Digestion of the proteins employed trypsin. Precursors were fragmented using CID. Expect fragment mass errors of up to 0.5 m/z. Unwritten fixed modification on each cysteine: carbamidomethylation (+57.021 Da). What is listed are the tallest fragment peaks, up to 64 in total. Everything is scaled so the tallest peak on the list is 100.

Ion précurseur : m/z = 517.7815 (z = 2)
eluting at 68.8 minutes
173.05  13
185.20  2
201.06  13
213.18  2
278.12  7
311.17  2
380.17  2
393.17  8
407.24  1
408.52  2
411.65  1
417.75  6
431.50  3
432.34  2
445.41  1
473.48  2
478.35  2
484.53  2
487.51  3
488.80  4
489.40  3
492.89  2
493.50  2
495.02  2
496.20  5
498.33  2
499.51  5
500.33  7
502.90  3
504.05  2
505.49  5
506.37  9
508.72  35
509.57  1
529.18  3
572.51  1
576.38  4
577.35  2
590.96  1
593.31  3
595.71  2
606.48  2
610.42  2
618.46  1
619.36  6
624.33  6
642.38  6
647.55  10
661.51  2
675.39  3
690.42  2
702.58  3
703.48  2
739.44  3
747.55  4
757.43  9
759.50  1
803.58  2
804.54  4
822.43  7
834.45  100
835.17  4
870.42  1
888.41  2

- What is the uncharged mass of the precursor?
  The expression (m/z − 1.00728) × 2 evaluates to 1033.548 Da.

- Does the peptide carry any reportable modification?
  Negative.

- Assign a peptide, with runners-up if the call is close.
  TVSQLIDMK (99%)

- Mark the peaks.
  173.05	a2
201.06	b2
278.12	y2
393.17	y3
417.75	y7++
506.37	y4
508.72	p-H2O++
529.18	b5
619.36	y5
624.33	b6-H2O
642.38	b6
739.44	b7-H2O
747.55	y6
757.43	b7
834.45	y7
888.41	b8

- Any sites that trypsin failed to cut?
  There are none.